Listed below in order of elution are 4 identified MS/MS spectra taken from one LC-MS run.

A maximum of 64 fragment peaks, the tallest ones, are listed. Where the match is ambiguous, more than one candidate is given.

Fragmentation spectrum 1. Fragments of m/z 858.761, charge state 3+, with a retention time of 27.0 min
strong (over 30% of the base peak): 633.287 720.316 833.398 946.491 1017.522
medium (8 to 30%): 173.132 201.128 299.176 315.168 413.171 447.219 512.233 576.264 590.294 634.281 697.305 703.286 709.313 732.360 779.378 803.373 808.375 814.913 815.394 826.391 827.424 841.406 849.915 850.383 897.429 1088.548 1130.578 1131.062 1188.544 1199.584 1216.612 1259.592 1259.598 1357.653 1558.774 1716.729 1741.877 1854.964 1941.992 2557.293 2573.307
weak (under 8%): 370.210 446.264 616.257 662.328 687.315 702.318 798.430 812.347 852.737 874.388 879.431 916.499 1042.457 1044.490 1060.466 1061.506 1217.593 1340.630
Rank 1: SINPDEAVAYGAAVQAAILSGEGNEK (prob. 90%); SINPDEAVAYGAAVQAAILSGEGDQK (prob. 5%)
More than one sequence is compatible with the scan.
Assignments for the leading candidate:
y4	447.219
y5 +E	576.264
y6 +G	633.287
y7 +S	720.316
y8 +L	833.398
y9 +I	946.491
y10 +A	1017.522
y11 +A	1088.548
y12 +Q	1216.612
y23²⁺	1130.578
b3 +SIN	315.168
b8	826.391
b9 +A	897.429
b12 +YGA	1188.544
b13 +A	1259.592
b18	1741.877
b19 +L	1854.964
b20 +S	1941.992
y6-NH3	616.257
y7-H2O	702.318
y7-NH3	703.286
y8-H2O	815.394
y12-NH3	1199.584
b7-H2O	709.313
b8-H2O	808.375
b9-H2O	879.431
b14-H2O	1340.630
a2	173.132
internal-AAVQ	370.210
internal-PDEAV	512.233

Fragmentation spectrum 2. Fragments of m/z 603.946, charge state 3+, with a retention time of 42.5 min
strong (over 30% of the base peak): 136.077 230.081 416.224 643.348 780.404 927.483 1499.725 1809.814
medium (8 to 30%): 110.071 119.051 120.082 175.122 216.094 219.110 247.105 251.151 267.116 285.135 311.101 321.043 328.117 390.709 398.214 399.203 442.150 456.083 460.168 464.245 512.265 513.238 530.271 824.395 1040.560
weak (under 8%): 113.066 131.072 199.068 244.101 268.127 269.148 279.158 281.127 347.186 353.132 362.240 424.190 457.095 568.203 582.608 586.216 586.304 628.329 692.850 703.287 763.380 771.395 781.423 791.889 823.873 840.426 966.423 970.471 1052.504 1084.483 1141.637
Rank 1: YM[Oxidation]DENTIFHLNPSGR (prob. 99%)
Assignments:
y1 +R	175.122
y4 +PSG	416.224
y5 +N	530.271
y6 +L	643.348
y7 +H	780.404
y7²⁺	390.709
y8 +F	927.483
y8²⁺	464.245
y9 +I	1040.560
y11²⁺ +NT	628.329
y12²⁺ +E	692.850
y13 +D	1499.725
y14²⁺ +M[Oxidation]	823.873
b2 +YM[Oxidation]	311.101
y4-H2O	398.214
y4-NH3	399.203
y5-H2O	512.265
y5-NH3	513.238
y7-NH3	763.380
b2-CH4SO	247.105
b8-CH4SO	966.423
prec-CH4SO³⁺	582.608
prec	1809.814
internal-HL	251.151
internal-FH	285.135
internal-DENT	460.168
H immonium	110.071
F immonium	120.082
Y immonium	136.077

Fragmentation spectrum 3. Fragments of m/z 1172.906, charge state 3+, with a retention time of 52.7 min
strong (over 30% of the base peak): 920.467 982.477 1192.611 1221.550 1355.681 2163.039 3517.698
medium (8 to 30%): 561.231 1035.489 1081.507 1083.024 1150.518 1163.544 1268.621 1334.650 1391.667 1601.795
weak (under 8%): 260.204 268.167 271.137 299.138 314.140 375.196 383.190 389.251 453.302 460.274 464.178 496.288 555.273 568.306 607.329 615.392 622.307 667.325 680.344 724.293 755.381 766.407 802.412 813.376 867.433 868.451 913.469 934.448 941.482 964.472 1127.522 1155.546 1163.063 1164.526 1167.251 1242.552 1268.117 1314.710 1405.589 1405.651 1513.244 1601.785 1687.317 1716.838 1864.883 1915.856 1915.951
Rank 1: VAGGPLGDVTDPIYPGGSFDPLGLADDPDTFAELK (prob. 90%)
Assignments:
y4	460.274
y8	920.467
y9 +D	1035.489
y10 +D	1150.518
y11 +A	1221.550
y12 +L	1334.650
y13 +G	1391.667
y15 +PL	1601.795
y16 +D	1716.838
y21²⁺	1081.507
y22²⁺ +Y	1163.063
y24²⁺ +PI	1268.117
b8	667.325
b9 +V	766.407
b11 +TD	982.477
b13 +PI	1192.611
b14 +Y	1355.681
b11-H2O	964.472
prec-NH3³⁺	1167.251
internal-PLGD	383.190
internal-PGGSFD	561.231

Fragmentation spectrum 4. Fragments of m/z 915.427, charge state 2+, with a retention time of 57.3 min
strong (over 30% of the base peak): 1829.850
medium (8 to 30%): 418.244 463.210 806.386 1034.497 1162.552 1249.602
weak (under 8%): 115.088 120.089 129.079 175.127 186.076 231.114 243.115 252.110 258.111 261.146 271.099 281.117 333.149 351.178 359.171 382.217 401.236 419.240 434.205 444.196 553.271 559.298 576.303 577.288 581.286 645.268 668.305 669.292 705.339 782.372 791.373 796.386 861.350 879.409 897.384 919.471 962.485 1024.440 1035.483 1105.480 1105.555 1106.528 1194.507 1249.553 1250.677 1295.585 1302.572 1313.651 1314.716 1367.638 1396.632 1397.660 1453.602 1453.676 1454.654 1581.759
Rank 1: FTQGFSGADITEIC[Carbamidomethyl]QR (prob. 99%)
Assignments:
y3 +C[Carbamidomethyl]QR	463.210
y4 +I	576.303
y5 +E	705.339
y6 +T	806.386
y7 +I	919.471
y8 +D	1034.497
y9²⁺ +A	553.271
y10 +G	1162.552
y11 +S	1249.602
y13 +GF	1453.676
y14 +Q	1581.759
y14²⁺	791.373
b4	434.205
b6 +FS	668.305
b13	1367.638
y14-H2O²⁺	782.372
b2-H2O	231.114
b3-H2O	359.171
prec	1829.850

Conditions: The study looks for phosphoproteins that act downstream of SnRK2 protein kinases in abscisic acid (ABA) signalling in the moss Physcomitrella patens. Phosphoproteomes of a SnRK2 quadruple knockout mutant were measured by label-free LC-MS/MS, presumably alongside wild type. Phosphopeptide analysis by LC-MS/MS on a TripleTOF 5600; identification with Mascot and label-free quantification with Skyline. Sample details: organism: Physcomitrella patens. The digest was prepared with trypsin. For these measurements the instrument was TripleTOF 5600.